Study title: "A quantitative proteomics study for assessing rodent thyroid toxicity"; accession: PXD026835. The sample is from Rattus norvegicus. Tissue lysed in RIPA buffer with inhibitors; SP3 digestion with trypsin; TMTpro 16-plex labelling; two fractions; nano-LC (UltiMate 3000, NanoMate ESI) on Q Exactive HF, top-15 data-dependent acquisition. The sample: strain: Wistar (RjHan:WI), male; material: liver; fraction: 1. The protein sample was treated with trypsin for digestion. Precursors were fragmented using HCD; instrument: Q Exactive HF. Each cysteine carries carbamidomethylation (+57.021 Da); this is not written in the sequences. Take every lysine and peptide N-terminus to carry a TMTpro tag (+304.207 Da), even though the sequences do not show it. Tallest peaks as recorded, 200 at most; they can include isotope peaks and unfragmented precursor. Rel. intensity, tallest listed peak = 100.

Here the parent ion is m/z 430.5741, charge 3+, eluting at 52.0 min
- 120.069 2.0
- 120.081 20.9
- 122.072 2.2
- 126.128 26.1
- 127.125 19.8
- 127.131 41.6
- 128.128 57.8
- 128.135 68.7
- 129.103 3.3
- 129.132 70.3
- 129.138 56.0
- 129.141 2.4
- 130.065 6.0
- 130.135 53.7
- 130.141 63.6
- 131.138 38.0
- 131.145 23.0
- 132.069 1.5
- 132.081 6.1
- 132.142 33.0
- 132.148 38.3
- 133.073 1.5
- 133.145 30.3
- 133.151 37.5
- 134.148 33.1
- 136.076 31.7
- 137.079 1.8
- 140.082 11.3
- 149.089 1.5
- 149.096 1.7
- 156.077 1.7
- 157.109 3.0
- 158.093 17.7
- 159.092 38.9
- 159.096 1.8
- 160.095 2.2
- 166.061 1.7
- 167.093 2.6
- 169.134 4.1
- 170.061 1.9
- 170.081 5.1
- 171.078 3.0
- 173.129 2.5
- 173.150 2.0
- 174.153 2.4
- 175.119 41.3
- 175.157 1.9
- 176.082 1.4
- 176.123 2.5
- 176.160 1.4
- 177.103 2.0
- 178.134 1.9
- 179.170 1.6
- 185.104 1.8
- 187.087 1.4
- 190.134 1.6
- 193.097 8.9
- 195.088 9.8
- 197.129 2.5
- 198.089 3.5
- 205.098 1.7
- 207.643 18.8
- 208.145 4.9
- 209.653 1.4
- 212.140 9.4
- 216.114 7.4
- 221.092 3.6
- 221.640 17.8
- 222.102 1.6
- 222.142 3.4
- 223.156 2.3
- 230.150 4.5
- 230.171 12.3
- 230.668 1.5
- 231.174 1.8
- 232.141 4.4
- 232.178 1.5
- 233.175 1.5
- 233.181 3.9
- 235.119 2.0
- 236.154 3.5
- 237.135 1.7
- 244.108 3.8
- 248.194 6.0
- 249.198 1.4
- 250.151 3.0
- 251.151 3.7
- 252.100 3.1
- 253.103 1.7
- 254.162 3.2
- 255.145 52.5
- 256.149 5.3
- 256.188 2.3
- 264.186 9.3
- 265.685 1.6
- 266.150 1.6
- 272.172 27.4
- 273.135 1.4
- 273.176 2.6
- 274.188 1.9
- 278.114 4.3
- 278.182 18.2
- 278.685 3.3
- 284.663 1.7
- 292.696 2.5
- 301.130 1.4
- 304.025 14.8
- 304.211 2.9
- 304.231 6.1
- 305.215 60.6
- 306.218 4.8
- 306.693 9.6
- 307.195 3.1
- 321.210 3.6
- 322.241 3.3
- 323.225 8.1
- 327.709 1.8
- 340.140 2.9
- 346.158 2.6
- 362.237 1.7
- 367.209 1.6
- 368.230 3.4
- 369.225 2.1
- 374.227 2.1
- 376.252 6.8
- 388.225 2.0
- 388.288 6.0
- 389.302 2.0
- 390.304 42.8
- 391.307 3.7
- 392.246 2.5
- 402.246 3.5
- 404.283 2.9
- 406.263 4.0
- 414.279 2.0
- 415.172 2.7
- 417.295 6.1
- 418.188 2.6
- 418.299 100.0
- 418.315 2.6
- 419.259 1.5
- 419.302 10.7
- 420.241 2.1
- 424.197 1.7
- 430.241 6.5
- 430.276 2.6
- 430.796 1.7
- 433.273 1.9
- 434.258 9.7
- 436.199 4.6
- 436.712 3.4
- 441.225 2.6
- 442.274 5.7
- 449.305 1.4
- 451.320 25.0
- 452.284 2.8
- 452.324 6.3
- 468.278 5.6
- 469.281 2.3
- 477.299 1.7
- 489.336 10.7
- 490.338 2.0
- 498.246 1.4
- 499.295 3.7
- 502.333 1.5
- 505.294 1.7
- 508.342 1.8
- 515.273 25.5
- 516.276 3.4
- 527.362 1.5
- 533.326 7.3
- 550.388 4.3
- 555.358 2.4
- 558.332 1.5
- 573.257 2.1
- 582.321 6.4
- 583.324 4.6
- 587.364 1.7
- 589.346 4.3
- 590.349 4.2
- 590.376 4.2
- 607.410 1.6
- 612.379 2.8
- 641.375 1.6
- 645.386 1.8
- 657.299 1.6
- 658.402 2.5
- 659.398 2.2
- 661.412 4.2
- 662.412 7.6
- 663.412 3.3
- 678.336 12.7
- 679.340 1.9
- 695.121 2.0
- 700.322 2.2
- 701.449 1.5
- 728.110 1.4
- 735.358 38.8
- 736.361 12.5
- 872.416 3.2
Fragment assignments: reporter at 126.128, reporter at 127.125, reporter at 127.131, reporter at 128.128, reporter at 128.135, reporter at 129.132, reporter at 129.138, reporter at 129.141, reporter at 130.135, reporter at 130.141, reporter at 131.138, reporter at 131.145, reporter at 132.142, reporter at 132.148, reporter at 133.145, reporter at 133.151, reporter at 134.148, immonium Y at 136.076, immonium Y 13C at 137.079, y1-H2O+ at 157.109, y1-NH3+ at 158.093, immonium W at 159.092, y1-NH3+ 13C at 159.096, immonium W 13C at 160.095, int. HG-CO at 167.093, y1+ at 175.119, y1+ 13C at 176.123, int. GY-CO at 193.097, int. HG at 195.088, int. GW-CO at 216.114, int. GY at 221.092, int. GW at 244.108, y2-H2O+ at 254.162, y2-NH3+ at 255.145, y2-NH3+ 13C at 256.149, y2+ at 272.172, y2+ 13C at 273.176, int. GYG at 278.114, b2++ at 278.182, b2++ 13C at 278.685, whole tag at 305.215, whole tag 13C at 306.218, b3++ at 306.693, b3++ 13C at 307.195, b4++ at 388.225, a1+ at 390.304, a1+ 13C at 391.307, int. HGYG at 415.172, b1+ at 418.299, b1+ 13C at 419.302, y7++ at 436.712, y3-NH3+ at 441.225, y4-NH3+ at 498.246, y4+ at 515.273, y4+ 13C at 516.276, a2+ at 527.362, b2+ at 555.358, b3+ at 612.379, y5+ at 678.336, y5+ 13C at 679.340, y6+ at 735.358, y6+ 13C at 736.361, y7+ at 872.416
Best candidate: LHGYGWPR
Assignment confidence: secure, 98%
Could also be: none
Modifications: only the fixed ones; Chemical formula: C55[13C]7H89N15[15N]2O13; Monoisotopic mass: 1288.7001 Da; Precursor mass error: +0.3 ppm; Backbone bonds with an ion: 6 of 7; Protein match: Peroxisomal bifunctional enzyme (Ehhadh, P07896); Protein positions: 650-657; Organism: Rattus norvegicus; Precursor neutral mass: 1288.700 Da; Peptide ends: one end was not made by the enzyme